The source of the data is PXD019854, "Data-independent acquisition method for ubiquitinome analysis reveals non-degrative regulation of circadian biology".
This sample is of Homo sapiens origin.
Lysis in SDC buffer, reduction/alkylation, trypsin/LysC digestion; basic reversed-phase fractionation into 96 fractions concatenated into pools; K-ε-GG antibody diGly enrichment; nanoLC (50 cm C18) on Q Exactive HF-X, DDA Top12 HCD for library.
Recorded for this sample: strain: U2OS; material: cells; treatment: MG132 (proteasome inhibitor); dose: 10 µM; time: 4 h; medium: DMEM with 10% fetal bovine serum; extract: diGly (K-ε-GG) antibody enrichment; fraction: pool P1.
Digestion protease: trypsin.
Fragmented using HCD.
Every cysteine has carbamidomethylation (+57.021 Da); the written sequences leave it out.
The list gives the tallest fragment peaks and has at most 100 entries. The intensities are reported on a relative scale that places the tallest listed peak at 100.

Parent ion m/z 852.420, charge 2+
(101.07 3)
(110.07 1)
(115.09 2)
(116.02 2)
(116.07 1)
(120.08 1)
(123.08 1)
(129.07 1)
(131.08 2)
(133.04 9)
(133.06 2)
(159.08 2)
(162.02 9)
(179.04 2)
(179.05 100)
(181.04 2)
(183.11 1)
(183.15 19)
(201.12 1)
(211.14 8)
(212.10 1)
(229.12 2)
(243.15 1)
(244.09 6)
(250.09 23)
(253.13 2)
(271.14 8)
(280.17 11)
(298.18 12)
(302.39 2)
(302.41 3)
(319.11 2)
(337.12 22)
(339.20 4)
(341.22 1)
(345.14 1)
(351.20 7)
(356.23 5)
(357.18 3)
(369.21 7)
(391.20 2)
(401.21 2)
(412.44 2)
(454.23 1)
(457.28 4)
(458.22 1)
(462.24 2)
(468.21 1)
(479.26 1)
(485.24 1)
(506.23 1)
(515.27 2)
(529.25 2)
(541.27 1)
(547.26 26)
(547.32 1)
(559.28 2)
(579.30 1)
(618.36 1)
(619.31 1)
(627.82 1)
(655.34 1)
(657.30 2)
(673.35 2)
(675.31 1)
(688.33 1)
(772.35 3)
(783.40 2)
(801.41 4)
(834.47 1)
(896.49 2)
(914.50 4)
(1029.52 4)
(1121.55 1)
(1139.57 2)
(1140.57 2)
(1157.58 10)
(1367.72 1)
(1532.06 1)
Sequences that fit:
- LK[+114.0429]TSEQLDQPISAC, probability 99%
Formula: C70H118N20O27S
Explained intensity: 81%
Species: Homo sapiens
Observed mass: 1702.825 Da
Residues whose order the peaks leave open: L1-K2, S4-E5
Assigned peaks:
  179.05 y(1)
  250.09 y(2)
  337.12 y(3)
  547.26 y(5)
  356.23 b(2)
  457.28 b(3)
  673.35 b(5)
  801.41 b(6)
  914.50 b(7)
  1029.52 b(8)
  515.27 b(8)^2
  1157.58 b(9)
  579.30 b(9)^2
  627.82 b(10)^2
  1367.72 b(11)
  319.11 y(3)-H2O
  529.25 y(5)-H2O
  657.30 y(6)-H2O
  339.20 b(2)-NH3
  655.34 b(5)-H2O
  783.40 b(6)-H2O
  896.49 b(7)-H2O
  1139.57 b(9)-H2O
  619.31 b(10)-NH3^2
  131.08 internal-SA-CO
  159.08 internal-SA
  183.11 internal-IS-H2O
  183.15 internal-PI-CO
  201.12 internal-IS
  211.14 internal-PI
  229.12 internal-LD
  244.09 internal-DQ
  280.17 internal-PIS-H2O
  298.18 internal-PIS
  345.14 internal-SEQ
  357.18 internal-QLD
  369.21 internal-PISA
  454.23 internal-LDQP
  458.22 internal-SEQL
  485.24 internal-QLDQ
  101.07 imm Q
  133.04 imm C(cam)
  1140.57 b(9)-H2O+i